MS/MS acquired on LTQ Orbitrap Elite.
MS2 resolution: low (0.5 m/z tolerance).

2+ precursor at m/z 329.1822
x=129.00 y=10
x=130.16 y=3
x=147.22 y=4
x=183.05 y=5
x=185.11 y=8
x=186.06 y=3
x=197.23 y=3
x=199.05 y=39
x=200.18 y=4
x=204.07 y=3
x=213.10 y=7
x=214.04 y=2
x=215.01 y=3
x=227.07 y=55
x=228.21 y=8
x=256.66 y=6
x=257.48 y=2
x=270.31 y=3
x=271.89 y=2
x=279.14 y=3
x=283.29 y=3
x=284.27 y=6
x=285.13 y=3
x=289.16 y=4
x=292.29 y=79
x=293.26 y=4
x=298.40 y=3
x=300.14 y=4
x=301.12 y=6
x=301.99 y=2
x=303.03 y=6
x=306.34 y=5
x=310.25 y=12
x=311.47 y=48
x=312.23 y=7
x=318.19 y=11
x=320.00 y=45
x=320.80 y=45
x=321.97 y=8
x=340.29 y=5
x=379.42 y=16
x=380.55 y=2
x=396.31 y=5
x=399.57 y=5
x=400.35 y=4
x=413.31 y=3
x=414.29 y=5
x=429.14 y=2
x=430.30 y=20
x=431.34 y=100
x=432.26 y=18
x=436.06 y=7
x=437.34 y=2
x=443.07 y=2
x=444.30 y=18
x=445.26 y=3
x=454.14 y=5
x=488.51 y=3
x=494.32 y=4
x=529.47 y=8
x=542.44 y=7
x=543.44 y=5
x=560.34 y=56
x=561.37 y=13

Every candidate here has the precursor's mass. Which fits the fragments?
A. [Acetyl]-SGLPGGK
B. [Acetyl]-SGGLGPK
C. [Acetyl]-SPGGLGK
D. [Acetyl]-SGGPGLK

(C)
Matches (b and y ions) = 5 for A, 4 for B, 7 for C and 3 for D.

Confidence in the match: very likely, 95%
Annotation:
147.22  y1
204.07  y2
431.34  y5
227.07  b2
284.27  b3
454.14  b5
129.00  y1-H2O
199.05  a2
320.00  precursor-H2O^2
432.26  y5+i